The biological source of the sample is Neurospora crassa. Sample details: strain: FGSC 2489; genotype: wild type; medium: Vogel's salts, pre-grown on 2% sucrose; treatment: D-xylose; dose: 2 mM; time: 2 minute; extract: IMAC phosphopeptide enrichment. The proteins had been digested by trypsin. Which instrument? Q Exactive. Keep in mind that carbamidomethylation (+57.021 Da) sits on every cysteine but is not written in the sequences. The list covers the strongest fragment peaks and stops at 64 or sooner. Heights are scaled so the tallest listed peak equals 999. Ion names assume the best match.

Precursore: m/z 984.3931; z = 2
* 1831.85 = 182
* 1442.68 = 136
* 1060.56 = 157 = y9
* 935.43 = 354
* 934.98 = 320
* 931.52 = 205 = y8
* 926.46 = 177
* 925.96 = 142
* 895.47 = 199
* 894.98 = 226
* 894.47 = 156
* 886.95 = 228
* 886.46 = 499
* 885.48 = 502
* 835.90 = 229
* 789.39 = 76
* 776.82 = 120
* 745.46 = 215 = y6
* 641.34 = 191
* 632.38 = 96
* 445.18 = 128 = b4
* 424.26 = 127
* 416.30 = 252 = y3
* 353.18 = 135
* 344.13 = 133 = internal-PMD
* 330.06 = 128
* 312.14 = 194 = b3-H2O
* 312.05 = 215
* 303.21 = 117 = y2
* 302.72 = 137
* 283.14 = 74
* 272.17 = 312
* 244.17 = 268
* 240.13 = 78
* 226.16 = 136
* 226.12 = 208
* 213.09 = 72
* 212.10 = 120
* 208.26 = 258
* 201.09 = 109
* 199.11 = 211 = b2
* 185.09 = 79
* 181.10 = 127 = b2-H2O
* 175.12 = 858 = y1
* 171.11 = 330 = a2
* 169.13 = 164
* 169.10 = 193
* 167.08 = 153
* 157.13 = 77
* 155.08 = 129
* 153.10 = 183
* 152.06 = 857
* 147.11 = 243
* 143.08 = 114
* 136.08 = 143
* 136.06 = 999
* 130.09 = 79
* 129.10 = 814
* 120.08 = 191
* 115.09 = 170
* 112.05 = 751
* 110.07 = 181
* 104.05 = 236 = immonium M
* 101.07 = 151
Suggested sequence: TPMDS(ph)DT(ph)EADLTDIKR
Match probability: 70%
Close rivals: T(ph)PMDS(ph)DTEADLTDIKR (prob. 20%); T(ph)PMDSDT(ph)EADLTDIKR (prob. 5%)
Source protein: Universal stress protein family domain-containing protein (NCU04807, V5IKM4)